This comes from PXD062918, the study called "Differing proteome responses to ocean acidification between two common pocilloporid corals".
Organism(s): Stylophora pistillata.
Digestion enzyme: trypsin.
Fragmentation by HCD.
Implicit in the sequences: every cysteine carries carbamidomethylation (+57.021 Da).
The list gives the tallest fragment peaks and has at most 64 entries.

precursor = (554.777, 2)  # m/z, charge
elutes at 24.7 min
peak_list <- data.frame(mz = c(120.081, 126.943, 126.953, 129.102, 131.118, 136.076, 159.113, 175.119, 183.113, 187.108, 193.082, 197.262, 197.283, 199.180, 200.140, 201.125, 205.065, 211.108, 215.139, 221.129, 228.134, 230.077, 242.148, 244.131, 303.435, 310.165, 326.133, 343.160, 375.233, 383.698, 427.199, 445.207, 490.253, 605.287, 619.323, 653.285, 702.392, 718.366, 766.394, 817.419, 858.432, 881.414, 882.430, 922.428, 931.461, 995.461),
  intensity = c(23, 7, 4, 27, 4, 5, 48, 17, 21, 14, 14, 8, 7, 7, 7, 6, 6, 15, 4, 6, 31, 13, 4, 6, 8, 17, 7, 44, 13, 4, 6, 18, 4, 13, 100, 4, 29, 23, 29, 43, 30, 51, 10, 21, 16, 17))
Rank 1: LNDFPM(ox)TVR
ID confidence: 0.99
Modifications: oxidation on M6; Calculated monoisotopic mass: 1107.5383 Da; Explained intensity: 62%; Bonds covered: 6 of 8; Source protein: Cytochrome c oxidase subunit 5A, mitochondrial (COX5A, A0A2B4RZU5); Position in protein: 86-94; Residues the ladder does not order: P5-M6, T7-V8
Assignments: F immonium (120.081); y1 (175.119); int(TV-H2O) (183.113); a2 (200.140); int(TV) (201.125); b2-NH3 (211.108); b2 (228.134); int(ND) (230.077); y5(2+) (310.165); b3-NH3 (326.133); b3 (343.160); y3 (375.233); y6(2+) (383.698); y5 (619.323); y6-CH4SO (702.392); y6 (766.394); y7-CH4SO (817.419); y7 (881.414); y8-CH4SO (931.461); y8 (995.461)